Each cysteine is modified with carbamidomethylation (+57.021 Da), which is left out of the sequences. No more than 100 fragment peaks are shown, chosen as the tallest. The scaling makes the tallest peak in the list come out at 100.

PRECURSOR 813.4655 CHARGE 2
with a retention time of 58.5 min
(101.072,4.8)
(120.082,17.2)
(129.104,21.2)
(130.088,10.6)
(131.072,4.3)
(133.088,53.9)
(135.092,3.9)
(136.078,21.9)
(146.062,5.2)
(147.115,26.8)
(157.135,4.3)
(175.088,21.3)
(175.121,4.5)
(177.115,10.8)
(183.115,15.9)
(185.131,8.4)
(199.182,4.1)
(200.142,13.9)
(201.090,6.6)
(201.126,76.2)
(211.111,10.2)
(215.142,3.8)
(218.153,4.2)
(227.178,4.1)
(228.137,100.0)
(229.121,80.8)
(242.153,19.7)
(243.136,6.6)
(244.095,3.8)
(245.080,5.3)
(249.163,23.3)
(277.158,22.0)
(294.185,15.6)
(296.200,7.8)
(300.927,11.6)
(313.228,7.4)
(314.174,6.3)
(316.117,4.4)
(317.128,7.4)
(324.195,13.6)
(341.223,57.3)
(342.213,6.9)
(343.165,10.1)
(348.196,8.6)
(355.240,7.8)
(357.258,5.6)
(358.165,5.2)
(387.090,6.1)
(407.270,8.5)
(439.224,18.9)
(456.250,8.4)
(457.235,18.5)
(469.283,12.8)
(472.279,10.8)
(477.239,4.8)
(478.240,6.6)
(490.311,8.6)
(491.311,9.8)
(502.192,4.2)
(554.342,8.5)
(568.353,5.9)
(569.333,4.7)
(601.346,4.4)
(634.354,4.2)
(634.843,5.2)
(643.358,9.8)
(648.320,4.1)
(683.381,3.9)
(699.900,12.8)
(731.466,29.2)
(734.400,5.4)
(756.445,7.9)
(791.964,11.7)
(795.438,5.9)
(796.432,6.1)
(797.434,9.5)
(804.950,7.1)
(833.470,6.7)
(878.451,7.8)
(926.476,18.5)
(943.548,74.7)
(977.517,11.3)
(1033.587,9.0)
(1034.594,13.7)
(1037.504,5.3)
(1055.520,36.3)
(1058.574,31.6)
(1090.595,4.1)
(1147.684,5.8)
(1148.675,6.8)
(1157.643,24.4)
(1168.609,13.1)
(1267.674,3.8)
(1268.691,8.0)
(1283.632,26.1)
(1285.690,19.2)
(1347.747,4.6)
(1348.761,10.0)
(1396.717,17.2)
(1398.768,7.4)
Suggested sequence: (carb)-ALLQVDPDFRAPLK (probable)
Chemical formula: C74H120N20O21 | Calculated mass: 1624.8937 Da | Mass error: +14.0 ppm | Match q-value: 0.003 | Taxon: Carnobacterium maltaromaticum | Neutral mass: 1624.916 Da
Peak identities: 101.072 imm. Q; 120.082 imm. F; 129.104 y1-18; 130.088 y1-17; 147.115 y1; 200.142 a2; 228.137 b2; 313.228 a3; 341.223 b3; 343.165 internal-QVD; 355.240 internal-LLQ; 357.258 y3; 456.250 internal-LQVD; 469.283 b4; 472.279 y8^2+; 568.353 b5; 634.354 y11-18^2+; 634.843 y11-17^2+; 643.358 y11^2+; 683.381 b6; 699.900 y12^2+; 731.466 y6; 756.445 y13^2+; 804.950 prec-17^2+; 943.548 y8; 1058.574 y9; 1157.643 y10; 1268.691 y11-17

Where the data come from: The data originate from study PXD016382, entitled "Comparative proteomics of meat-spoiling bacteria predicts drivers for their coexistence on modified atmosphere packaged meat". The proteins were cleaved with trypsin. Instrument: Q Exactive HF-X, HCD.